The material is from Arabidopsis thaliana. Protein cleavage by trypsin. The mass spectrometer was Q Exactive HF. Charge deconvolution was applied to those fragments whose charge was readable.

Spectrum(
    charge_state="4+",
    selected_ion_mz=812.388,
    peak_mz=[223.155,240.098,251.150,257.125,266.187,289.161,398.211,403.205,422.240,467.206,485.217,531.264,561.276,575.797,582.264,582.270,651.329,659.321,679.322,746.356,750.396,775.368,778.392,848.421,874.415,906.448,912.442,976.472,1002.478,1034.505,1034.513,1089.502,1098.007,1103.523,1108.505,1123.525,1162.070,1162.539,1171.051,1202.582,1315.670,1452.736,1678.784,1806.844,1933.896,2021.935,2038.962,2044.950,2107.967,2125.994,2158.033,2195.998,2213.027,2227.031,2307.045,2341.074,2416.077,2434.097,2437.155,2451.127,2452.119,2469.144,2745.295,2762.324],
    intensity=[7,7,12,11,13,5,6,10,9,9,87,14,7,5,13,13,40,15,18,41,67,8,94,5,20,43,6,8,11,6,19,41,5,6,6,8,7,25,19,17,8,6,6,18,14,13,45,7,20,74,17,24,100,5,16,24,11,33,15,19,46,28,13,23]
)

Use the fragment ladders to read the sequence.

The precursor appears at m/z 812.388 with charge 4+; its neutral mass is 3245.523 Da.

We read the y series from the C-terminus, starting from water plus a proton (19.018):
y2 289.161: +270.143 = a gap, perhaps N + R
y3 403.205: +114.044 = N
y4 531.264: +128.059 = Q
y5 659.321: +128.057 = Q
y6 746.356: +87.035 = S
y7 874.415: +128.059 = Q
y8 1002.478: +128.063 = Q
y9 1089.502: +87.024 = S
y10 1202.582: +113.080 = L/I
y11 1315.670: +113.088 = L/I
y12 1452.736: +137.066 = H
y? 2038.962: +586.226 = a gap, not read here
y? 2125.994: +87.032 = S
y? 2213.027: +87.033 = S
y? 2341.074: +128.047 = Q
y? 2469.144: +128.070 = Q
y? 2762.324: +293.180 = a gap, perhaps H + R
From the last y ion up to MH+: 484.21 = a gap, not read here

The b ions, taken from the N-terminus, build up from a proton (1.007):
b2 251.150: +250.143 = a gap, perhaps H + L/I
b4 485.217: +234.067 = a gap, perhaps M(+15.99) + S
b5 582.270: +97.053 = P
b6 679.322: +97.052 = P
b7 778.392: +99.070 = V
b8 906.448: +128.056 = Q
b9 1034.513: +128.065 = Q
b? 2044.950: +1010.437 = a gap, not read here
b? 2158.033: +113.083 = L/I

Putting the steps together: (250.143 Da)(234.067 Da)PPVQQSS(586.226 Da)HLLSQQSQQN(270.143 Da). This is not a full sequence. L stands for leucine or isoleucine, which have the same mass.

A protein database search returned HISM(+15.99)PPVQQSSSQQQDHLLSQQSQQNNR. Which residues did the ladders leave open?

250.143 = HI (calculated 250.143)
234.067 = SM(+15.99) (calculated 234.067)
586.226 = SQQQD (calculated 586.235)
270.143 = NR (calculated 270.144)
The peptide's calculated mass is 3245.523 Da.

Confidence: very strong
Peak assignments:
m/z 289.161: y2
m/z 403.205: y3
m/z 531.264: y4
m/z 659.321: y5
m/z 746.356: y6
m/z 874.415: y7
m/z 1002.478: y8
m/z 1089.502: y9
m/z 1202.582: y10
m/z 1315.670: y11
m/z 1452.736: y12
m/z 912.442: y15^2+
m/z 976.472: y16^2+
m/z 2038.962: y17
m/z 2125.994: y18
m/z 2213.027: y19
m/z 2341.074: y20
m/z 1171.051: y20^2+
m/z 2469.144: y21
m/z 2762.324: y24
m/z 251.150: b2
m/z 485.217: b4
m/z 582.270: b5
m/z 679.322: b6
m/z 778.392: b7
m/z 906.448: b8
m/z 1034.513: b9
m/z 561.276: b10^2+
m/z 2044.950: b18
m/z 2158.033: b19
m/z 1678.784: y14-NH3
m/z 1806.844: y15-NH3
m/z 2021.935: y17-NH3
m/z 2107.967: y18-H2O
m/z 2195.998: y19-NH3
m/z 1098.007: y19-H2O^2+
m/z 1162.539: y20-NH3^2+
m/z 2451.127: y21-H2O
m/z 2452.119: y21-NH3
m/z 2745.295: y24-NH3
m/z 467.206: b4-H2O
m/z 1103.523: b10-H2O
m/z 223.155: a2
m/z 651.329: a6
m/z 750.396: a7
m/z 257.125: int QQ
m/z 422.240: int PPVQ